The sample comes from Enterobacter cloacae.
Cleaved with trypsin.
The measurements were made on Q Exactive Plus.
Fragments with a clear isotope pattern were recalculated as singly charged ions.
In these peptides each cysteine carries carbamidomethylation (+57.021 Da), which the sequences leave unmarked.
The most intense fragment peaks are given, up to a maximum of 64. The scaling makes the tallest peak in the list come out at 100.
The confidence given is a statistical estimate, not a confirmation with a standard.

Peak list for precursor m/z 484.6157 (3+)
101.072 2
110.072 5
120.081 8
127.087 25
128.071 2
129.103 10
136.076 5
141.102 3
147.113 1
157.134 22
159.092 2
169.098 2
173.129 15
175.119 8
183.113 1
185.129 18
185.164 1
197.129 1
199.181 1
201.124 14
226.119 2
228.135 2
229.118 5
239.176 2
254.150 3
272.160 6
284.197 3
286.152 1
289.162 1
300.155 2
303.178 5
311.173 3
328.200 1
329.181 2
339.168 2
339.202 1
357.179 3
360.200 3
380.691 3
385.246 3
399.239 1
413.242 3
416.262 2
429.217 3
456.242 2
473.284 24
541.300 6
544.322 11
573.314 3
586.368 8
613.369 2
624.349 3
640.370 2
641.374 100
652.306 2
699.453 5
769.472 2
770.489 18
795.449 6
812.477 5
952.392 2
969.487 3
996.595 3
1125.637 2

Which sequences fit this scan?
ALVEAGVK[Carbamyl]PAGLGAR
How sure: probable

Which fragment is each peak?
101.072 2 none
110.072 5 none
120.081 8 none
127.087 25 none
128.071 2 none
129.103 10 none
136.076 5 none
141.102 3 internal PA-28
147.113 1 none
157.134 22 a2
159.092 2 none
169.098 2 internal PA
173.129 15 none
175.119 8 y1
183.113 1 none
185.129 18 b2
185.164 1 none
197.129 1 none
199.181 1 none
201.124 14 internal VE-28
226.119 2 internal PAG
228.135 2 internal AGV
229.118 5 internal VE
239.176 2 none
254.150 3 none
272.160 6 none
284.197 3 b3
286.152 1 y3-17
289.162 1 none
300.155 2 internal VEA
303.178 5 y3
311.173 3 none
328.200 1 internal GVK[Carbamyl]
329.181 2 none
339.168 2 none
339.202 1 internal PAGL
357.179 3 internal VEAG
360.200 3 none
380.691 3 none
385.246 3 a4
399.239 1 y4-17
413.242 3 b4
416.262 2 y4
429.217 3 none
456.242 2 none
473.284 24 y5
541.300 6 b6
544.322 11 y6
573.314 3 none
586.368 8 none
613.369 2 none
624.349 3 y7-17
640.370 2 b7
641.374 100 y7
652.306 2 none
699.453 5 none
769.472 2 none
770.489 18 none
795.449 6 y8-17
812.477 5 y8
952.392 2 none
969.487 3 none
996.595 3 none
1125.637 2 none